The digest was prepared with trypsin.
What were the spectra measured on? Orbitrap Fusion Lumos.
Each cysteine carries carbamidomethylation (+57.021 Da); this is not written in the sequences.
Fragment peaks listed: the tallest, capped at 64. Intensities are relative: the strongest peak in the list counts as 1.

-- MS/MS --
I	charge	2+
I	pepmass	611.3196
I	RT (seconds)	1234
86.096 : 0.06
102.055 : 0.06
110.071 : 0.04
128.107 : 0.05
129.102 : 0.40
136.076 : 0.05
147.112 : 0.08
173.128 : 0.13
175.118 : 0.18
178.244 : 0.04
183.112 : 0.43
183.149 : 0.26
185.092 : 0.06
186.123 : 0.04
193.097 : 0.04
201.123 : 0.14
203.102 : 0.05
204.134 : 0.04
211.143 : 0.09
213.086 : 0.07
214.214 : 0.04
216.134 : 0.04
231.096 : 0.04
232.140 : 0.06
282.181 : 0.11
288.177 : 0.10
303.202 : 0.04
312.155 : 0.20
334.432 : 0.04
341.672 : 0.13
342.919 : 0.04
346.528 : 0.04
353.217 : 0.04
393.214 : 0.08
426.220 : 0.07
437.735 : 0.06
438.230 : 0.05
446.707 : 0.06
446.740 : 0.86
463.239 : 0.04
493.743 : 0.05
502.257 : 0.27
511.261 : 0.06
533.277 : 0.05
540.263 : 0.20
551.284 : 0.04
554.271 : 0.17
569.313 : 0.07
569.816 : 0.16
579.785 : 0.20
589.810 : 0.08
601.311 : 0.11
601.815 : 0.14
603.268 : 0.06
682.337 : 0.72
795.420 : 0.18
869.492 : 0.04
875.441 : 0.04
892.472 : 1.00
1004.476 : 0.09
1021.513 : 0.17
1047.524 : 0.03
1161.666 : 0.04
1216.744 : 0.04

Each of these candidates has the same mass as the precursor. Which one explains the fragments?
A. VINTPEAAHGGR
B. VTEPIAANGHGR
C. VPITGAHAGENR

Candidate B.

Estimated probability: 0.99
Peak annotations: y9 at 892.472, y9(2+) at 446.740, y7 at 682.337, b2-H2O at 183.112, y10-H2O(2+) at 502.257, internal PI-CO at 183.149, y5 at 540.263, b3-H2O at 312.155, y8 at 795.420, y1 at 175.118, y10 at 1021.513, b2 at 201.123, y7(2+) at 341.672, a2 at 173.128, internal PIA at 282.181, internal PI at 211.143, internal TE-H2O at 213.086, y4 at 426.220, E immonium at 102.055, y2 at 232.140, L/I immonium at 86.096, y10(2+) at 511.261, internal TE-CO at 203.102, y9-NH3(2+) at 438.230, internal PIAA at 353.217, y9-NH3 at 875.441, H immonium at 110.071, internal TE at 231.096, b11 at 1047.524